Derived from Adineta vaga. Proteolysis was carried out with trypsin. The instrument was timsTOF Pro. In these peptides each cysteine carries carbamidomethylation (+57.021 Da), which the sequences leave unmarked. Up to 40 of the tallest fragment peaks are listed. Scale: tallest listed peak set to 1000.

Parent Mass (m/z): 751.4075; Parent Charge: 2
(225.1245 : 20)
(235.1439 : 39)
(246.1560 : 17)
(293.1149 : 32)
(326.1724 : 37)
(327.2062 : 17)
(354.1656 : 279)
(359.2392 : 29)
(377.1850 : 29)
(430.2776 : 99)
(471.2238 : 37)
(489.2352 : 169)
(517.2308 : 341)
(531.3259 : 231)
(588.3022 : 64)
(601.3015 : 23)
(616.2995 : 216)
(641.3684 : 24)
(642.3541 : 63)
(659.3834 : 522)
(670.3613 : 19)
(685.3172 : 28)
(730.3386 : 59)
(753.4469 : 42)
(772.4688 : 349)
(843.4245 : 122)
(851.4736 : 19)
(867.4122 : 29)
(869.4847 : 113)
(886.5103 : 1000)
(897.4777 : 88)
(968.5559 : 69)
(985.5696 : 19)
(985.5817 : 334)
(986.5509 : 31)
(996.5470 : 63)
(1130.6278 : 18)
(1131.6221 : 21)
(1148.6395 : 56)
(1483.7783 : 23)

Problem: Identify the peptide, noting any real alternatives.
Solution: (pyro)-QLEYVNLQTALAR - 99%

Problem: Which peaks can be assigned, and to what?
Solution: 225.1245 -> b2, 246.1560 -> y2, 293.1149 -> internal EY, 326.1724 -> a3, 354.1656 -> b3, 359.2392 -> y3, 377.1850 -> internal YVN, 430.2776 -> y4, 489.2352 -> a4, 517.2308 -> b4, 531.3259 -> y5, 588.3022 -> a5, 616.2995 -> b5, 641.3684 -> y6-H2O, 642.3541 -> y6-NH3, 659.3834 -> y6, 730.3386 -> b6, 772.4688 -> y7, 843.4245 -> b7, 869.4847 -> y8-NH3, 886.5103 -> y8, 968.5559 -> y9-NH3, 985.5817 -> y9, 1130.6278 -> y10-H2O, 1131.6221 -> y10-NH3, 1148.6395 -> y10

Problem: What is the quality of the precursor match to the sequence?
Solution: Taking 751.4041 as the calculated m/z, the error equals +4.5 ppm.